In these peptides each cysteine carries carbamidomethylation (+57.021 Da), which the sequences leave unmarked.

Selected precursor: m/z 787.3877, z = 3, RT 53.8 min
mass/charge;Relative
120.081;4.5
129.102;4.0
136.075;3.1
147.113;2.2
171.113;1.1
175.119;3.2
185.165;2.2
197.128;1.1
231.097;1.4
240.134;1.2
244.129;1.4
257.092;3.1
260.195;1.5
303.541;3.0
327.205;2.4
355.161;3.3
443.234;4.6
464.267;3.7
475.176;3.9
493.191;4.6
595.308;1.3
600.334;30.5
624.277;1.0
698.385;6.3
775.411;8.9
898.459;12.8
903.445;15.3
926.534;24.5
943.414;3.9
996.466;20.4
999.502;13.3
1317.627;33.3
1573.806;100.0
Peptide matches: {"[+27.9949]-TTFDFDKLYAGM[+15.9949]PTKPEQVK": "doubtful"}
Measured neutral mass: 2359.141 Da
Annotation: 120.081 = immonium F | 129.102 = y(1)-H2O | 136.075 = immonium Y | 147.113 = y(1) | 231.097 = b(2) | 327.205 = int. PTK | 355.161 = int. PEQ | 493.191 = b(4) | 600.334 = y(5) | 926.534 = y(8) | 996.466 = b(8)

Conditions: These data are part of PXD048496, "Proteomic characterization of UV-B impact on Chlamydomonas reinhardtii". Sample species: Chlamydomonas reinhardtii. Experimental condition: material: cells, membrane-enriched pellet; treatment: control (UV-B blocked); time: 16 h; medium: High Salt Medium. The proteins were cleaved with trypsin. Acquisition instrument: Q Exactive HF.